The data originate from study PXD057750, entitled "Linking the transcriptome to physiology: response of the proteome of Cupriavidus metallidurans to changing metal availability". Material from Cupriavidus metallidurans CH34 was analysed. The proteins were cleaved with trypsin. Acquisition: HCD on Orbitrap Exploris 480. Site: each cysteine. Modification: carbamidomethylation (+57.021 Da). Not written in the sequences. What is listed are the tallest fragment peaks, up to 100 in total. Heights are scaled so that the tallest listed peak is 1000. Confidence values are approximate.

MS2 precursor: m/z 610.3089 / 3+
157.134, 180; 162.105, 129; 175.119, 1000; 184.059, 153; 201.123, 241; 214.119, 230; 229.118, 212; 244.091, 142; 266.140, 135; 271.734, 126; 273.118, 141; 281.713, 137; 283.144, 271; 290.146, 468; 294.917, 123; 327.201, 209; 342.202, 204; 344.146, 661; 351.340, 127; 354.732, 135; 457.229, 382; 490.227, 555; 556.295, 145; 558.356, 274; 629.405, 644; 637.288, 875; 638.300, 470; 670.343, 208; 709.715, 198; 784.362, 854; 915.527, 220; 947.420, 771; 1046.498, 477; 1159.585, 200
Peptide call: GGVIDDLIVYFFAEDR, probability 99%
Monoisotopic mass: 1827.9043 Da
Cleavages seen: 10 of 15
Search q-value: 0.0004
Protein: Aminomethyltransferase (gcvT, Q1LHM4)
Fragment annotation:
175.12 y1 +R
290.15 y2 +D
490.23 y4 +AE
637.29 y5 +F
784.36 y6 +F
947.42 y7 +Y
1046.50 y8 +V
1159.59 y9 +I
214.12 b3 +GGV
327.20 b4 +I
670.34 b7 +DDL
273.12 y2-NH3
201.12 internal-ID-CO
229.12 internal-ID
342.20 internal-DLI
344.15 internal-IDD
457.23 internal-IDDL